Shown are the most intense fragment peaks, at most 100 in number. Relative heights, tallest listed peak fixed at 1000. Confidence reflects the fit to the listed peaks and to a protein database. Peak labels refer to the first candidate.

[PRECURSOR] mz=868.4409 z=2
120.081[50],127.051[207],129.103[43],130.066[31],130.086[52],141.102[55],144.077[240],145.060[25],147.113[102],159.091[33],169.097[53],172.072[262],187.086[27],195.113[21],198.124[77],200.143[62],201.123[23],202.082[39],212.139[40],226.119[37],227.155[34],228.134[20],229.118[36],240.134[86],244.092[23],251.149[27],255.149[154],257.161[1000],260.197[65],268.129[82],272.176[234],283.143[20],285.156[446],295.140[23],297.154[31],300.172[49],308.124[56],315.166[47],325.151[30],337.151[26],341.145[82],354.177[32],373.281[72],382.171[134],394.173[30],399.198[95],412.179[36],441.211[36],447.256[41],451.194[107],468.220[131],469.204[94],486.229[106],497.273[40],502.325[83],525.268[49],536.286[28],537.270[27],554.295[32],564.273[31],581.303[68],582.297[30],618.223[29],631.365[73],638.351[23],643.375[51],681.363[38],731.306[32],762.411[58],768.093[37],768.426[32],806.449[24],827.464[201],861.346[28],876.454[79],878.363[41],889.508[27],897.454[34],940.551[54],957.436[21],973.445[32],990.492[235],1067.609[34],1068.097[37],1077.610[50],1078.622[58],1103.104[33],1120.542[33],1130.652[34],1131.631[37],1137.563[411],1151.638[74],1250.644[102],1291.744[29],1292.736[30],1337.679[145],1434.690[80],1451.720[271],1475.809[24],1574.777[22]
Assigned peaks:
mz,ion
120.081,Imm-F
129.103,y1-H2O
130.086,y1-NH3
144.077,a1
147.113,y1
172.072,b1
201.123,SL internal
202.082,NS internal
228.134,LN internal
257.161,a2
260.197,y2
268.129,b2-NH3
285.156,b2
297.154,LNS-H2O internal
315.166,LNS internal
373.281,y3
382.171,b3-NH3
399.198,b3
468.220,b4-H2O
469.204,b4-NH3
486.229,b4
502.325,y4
581.303,b5-H2O
631.365,y5
762.411,y6
876.454,y7
957.436,b8-NH3
990.492,y8
1120.542,y9-NH3
1137.563,y9
1250.644,y10
1337.679,y11
1434.690,y12-NH3
1451.720,y12
Candidate: [Carbamidomethyl]-NLNSLFNNMEELIK (prob. 0.65)

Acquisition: Organism of origin: Homo sapiens. The study seeks proteins that interact with the histone demethylase PHF2 in liver cancer cells. HepG2 cells expressing Flag/SBP-tagged PHF2 were lysed, and PHF2 complexes were pulled down with either anti-Flag or streptavidin affinity beads, then identified by LC-MS/MS. The peptides result from digestion with trypsin. The peptide ions were fragmented by HCD; the mass spectrometer was Q Exactive.